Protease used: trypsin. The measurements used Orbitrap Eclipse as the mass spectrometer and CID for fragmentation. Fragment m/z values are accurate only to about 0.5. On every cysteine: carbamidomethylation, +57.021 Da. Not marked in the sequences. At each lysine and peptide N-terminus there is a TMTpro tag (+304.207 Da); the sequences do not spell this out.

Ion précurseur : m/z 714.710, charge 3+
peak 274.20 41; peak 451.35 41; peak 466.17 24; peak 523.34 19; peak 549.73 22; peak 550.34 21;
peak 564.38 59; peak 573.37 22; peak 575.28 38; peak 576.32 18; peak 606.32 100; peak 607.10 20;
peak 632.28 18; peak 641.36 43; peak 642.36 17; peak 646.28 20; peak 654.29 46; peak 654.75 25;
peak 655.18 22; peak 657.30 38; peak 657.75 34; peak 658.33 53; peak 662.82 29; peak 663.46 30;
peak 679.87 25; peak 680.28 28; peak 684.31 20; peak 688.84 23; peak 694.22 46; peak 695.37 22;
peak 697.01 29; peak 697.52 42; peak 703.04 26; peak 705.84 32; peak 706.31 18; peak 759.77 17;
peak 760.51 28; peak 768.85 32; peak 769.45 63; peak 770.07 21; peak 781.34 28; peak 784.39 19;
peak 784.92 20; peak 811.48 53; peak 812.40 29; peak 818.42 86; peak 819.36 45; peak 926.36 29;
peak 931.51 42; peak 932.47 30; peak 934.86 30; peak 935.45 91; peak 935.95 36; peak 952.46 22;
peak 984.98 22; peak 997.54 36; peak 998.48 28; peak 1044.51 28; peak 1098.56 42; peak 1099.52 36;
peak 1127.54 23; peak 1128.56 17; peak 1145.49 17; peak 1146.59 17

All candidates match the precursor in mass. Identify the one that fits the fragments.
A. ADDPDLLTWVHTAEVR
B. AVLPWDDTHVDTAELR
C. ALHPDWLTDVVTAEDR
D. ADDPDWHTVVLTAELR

Final answer: A, ADDPDLLTWVHTAEVR. Counting the matched b and y ions gives 17 for A, 1 for B, 1 for C and 6 for D.

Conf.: firm, 99%
Annotated peaks:
274.20 y2
549.73 y9 2+
564.38 b8-H2O 2+
573.37 b8 2+
575.28 y5
576.32 y5 iso1
606.32 b3 or y10 2+
662.82 y11 2+
768.85 y13 2+
784.39 b11 2+
811.48 y7
812.40 y7 iso1
818.42 b5
819.36 b5 iso1
931.51 b6
932.47 b6 iso1
935.45 b14 2+
984.98 b15 2+
997.54 y8
998.48 y8 iso1
1044.51 b7
1098.56 y9
1099.52 y9 iso1
1145.49 b8